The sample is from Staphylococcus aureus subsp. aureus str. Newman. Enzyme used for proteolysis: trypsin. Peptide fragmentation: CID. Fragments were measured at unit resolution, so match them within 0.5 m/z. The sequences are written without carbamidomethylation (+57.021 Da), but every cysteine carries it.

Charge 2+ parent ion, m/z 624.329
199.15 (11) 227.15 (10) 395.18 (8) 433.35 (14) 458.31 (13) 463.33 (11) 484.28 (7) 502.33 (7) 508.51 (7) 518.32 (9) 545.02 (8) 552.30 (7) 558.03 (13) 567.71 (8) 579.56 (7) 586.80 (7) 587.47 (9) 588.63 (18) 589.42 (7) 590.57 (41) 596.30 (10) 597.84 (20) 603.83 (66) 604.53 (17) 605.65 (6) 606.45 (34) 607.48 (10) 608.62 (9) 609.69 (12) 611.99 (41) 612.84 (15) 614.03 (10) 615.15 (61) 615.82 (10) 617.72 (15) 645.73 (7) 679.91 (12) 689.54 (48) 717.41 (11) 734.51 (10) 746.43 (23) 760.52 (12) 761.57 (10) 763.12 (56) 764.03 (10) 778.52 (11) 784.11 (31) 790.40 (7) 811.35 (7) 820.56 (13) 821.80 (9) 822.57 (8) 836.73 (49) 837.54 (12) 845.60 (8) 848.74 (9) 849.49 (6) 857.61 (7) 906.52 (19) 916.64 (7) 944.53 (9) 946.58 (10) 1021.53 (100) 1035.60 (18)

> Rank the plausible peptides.
LIDGDFETPIK (prob. 99%)

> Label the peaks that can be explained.
458.31 -> y4; 587.47 -> y5; 734.51 -> y6; 906.52 -> y8; 1021.53 -> y9; 227.15 -> b2; 790.40 -> b7; 717.41 -> y6-NH3; 502.33 -> y9-H2O^2; 199.15 -> a2; 615.15 -> precursor-H2O^2

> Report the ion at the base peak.
Identity of m/z 1021.53: y9 - the last 9 residues (DGDFETPIK), charge 1+.